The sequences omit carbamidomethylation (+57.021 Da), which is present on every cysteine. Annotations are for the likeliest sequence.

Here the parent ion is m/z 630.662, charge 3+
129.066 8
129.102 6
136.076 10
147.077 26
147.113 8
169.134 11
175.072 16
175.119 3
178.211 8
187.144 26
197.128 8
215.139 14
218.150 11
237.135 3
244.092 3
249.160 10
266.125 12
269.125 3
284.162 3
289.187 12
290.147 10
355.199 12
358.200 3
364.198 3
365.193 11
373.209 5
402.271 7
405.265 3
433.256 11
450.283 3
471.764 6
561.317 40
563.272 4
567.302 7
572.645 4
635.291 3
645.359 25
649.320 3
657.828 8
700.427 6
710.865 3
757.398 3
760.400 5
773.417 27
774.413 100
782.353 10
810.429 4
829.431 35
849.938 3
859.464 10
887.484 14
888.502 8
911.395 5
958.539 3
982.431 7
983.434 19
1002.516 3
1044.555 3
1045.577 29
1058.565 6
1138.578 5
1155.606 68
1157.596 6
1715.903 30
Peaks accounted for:
mz,ion
129.102,y1-H2O
147.077,a2
147.113,y1
169.134,internal PV-CO
175.072,b2
197.128,internal PV
218.150,y2
237.135,internal VH
244.092,internal EN
266.125,internal HQ
269.125,internal PGN
284.162,internal SPV
289.187,y3
365.193,internal VHQ
402.271,y4
433.256,internal PVVH
561.317,internal PVVHQ
572.645,y16^3
645.359,y6
710.865,y13^2
760.400,y14^2
849.938,y16-NH3^2
887.484,y8
1138.578,y11-NH3
1155.606,y11
1715.903,y16
Possible identities:
* SSPVVHQPGNLENELAAK, confident
Chemical formula: C81H132N24O28; Calculated mass: 1888.9643 Da; Share of listed intensity explained: 44%; Backbone bonds with an ion: 10 of 17; From protein: Homeobox protein cut-like (LOC113503083, A0A7E5WK19); Protein positions: 127-144; Protein's organism: Trichoplusia ni; Measured neutral mass: 1888.964 Da; Residues whose order the peaks leave open: P3-V4, H6-Q7, P8-N10, L11-E12, N13-E14

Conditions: Species in the dataset: Spodoptera frugiperda and Trichoplusia ni. Peptides were generated by digestion with trypsin. Processing: isotope clusters collapsed and converted to charge 1; other peaks left as measured.